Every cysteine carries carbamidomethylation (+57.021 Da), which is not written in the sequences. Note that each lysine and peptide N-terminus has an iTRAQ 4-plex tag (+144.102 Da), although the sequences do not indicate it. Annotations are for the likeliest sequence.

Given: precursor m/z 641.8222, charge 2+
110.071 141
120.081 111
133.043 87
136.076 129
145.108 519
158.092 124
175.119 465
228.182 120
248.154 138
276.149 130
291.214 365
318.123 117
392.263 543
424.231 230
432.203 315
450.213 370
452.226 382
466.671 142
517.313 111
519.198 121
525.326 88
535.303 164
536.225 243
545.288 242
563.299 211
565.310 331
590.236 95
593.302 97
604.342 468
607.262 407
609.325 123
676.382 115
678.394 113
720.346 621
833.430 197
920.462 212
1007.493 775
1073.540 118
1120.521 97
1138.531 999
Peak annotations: y1 +R = 175.12 | y5 = 536.23 | y6 +A = 607.26 | y7 +L = 720.35 | y8 +I = 833.43 | y9 +S = 920.46 | y10 +S = 1007.49 | b1 +M = 276.15 | b3 +SS = 450.21 | b4 +I = 563.30 | b5 +L = 676.38 | y1-NH3 = 158.09 | y2-NH3 = 318.12 | y5-NH3 = 519.20 | y6-NH3 = 590.24 | y9-NH3++ = 452.23 | b3-H2O = 432.20 | b4-H2O = 545.29 | a1 = 248.15 | a4 = 535.30 | C(cam) immonium = 133.04 | whole tag = 145.11
Suggested sequence: MSSILAGGSCR
Certainty: very strong, 99%
Calculated monoisotopic mass: 1281.6291 Da; Error: +0.6 ppm; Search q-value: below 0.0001; Observed mass: 1281.630 Da; Stretches of unproven order: G7-C10

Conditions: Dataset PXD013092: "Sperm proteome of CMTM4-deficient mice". Biological source: Mus musculus. Recorded for this sample: material: sperm; itraq mix: Cmtm4 knockout and wild type. The proteins had been digested by trypsin. MS instrument: Q Exactive.